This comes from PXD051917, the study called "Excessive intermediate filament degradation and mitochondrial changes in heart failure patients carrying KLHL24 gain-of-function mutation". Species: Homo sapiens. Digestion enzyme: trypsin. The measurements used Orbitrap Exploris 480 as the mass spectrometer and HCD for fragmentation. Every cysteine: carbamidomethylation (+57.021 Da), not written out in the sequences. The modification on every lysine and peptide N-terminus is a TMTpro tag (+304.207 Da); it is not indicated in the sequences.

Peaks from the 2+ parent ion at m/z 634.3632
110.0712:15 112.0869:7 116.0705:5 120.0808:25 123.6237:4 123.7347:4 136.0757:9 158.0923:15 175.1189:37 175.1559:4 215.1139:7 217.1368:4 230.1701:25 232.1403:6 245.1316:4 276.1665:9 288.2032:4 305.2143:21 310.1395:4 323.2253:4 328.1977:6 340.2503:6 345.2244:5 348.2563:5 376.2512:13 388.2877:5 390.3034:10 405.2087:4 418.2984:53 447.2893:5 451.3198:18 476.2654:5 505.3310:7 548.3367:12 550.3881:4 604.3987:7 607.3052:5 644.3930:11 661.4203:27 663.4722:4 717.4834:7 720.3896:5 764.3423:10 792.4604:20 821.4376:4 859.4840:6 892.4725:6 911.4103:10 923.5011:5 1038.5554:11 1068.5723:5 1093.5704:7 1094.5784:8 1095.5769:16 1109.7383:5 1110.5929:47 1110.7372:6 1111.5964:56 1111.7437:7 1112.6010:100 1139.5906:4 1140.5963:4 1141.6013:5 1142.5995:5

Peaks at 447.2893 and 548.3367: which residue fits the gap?
The residue matching the gap of 101.0474 is threonine (T), residue mass 101.0477.

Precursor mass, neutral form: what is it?
1266.712 Da. Working: subtract the proton mass 1.00728 from the m/z, then multiply by 2.

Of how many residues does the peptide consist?
9 residues.

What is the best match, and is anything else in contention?
AATLMMLGR
Confidence in the match: 0.99

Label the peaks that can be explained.
112.0869: Imm-R-NH3 | 158.0923: y(1)-NH3 | 175.1189: y(1) | 215.1139: y(2)-NH3 | 232.1403: y(2) | 305.2143: whole tag | 328.1977: y(3)-NH3 | 345.2244: y(3) | 348.2563: a(1) | 376.2512: b(1) | 447.2893: b(2) | 476.2654: y(4) | 548.3367: b(3) | 607.3052: y(5) | 661.4203: b(4) | 720.3896: y(6) | 792.4604: b(5) | 821.4376: y(7) | 892.4725: y(8) | 923.5011: b(6)